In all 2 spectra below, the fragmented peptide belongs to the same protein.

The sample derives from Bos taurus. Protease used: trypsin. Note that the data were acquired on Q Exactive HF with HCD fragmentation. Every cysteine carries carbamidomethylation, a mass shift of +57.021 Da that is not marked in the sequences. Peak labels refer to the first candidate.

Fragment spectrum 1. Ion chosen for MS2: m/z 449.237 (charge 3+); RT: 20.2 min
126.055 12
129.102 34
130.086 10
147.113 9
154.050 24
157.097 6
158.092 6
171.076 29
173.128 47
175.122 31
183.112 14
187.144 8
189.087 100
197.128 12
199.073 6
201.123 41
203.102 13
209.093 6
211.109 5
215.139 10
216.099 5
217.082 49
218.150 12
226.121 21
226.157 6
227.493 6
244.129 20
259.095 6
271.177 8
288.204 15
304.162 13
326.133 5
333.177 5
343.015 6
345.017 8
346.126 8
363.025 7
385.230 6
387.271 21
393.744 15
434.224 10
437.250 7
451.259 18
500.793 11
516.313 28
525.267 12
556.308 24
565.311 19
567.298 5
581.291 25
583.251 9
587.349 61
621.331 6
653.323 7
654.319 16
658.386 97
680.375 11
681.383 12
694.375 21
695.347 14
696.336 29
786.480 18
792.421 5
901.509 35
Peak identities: {"175.122": "y1", "288.204": "y2", "387.271": "y3", "516.313": "y4", "587.349": "y5", "658.386": "y6", "786.480": "y7", "393.744": "y7 2+", "901.509": "y8", "451.259": "y8 2+", "500.793": "y9 2+", "565.311": "y10 2+", "217.082": "b2", "346.126": "b3", "158.092": "y1-NH3", "271.177": "y2-NH3", "385.230": "y7-NH3 2+", "556.308": "y10-H2O 2+", "199.073": "b2-H2O", "189.087": "a2", "244.129": "DK internal"}
Suggested sequence: SEEVDKAAEVIR
Confidence: 99%
Competing matches: none

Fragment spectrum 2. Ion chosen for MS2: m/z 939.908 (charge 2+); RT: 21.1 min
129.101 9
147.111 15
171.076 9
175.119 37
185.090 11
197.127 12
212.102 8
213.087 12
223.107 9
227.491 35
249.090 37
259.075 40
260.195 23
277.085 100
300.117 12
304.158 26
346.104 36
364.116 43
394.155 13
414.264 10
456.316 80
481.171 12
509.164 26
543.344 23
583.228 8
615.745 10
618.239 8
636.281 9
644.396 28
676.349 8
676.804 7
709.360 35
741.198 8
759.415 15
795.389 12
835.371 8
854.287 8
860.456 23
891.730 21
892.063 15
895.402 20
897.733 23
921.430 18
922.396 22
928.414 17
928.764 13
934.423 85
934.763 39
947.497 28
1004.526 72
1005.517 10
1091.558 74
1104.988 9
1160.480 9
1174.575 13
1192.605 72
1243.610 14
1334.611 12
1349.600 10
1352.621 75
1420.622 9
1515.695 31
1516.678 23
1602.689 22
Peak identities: {"147.111": "y1", "260.195": "y2", "456.316": "y4", "543.344": "y5", "644.396": "y6", "759.415": "y7", "860.456": "y8", "947.497": "y9", "1004.526": "y10", "1091.558": "y11", "1192.605": "y12", "1352.621": "y13", "1515.695": "y14", "277.085": "b2", "364.116": "b3", "129.101": "y1-H2O", "1174.575": "y12-H2O", "1334.611": "y13-H2O", "213.087": "b2-CH4SO", "259.075": "b2-H2O", "300.117": "b3-CH4SO", "346.104": "b3-H2O", "509.164": "b4-H2O", "249.090": "a2", "185.090": "SP internal", "197.127": "PV internal"}
Suggested sequence: M(ox)ESYCTSGSTDTSPVIK
Confidence: 99%
Competing matches: none

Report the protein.
D-beta-hydroxybutyrate dehydrogenase, mitochondrial (BDH1, Q02337).

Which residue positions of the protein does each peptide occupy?
SEEVDKAAEVIR (117-128), MESYCTSGSTDTSPVIK (285-301).

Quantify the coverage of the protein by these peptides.
8% of the sequence (29 out of 344 residues).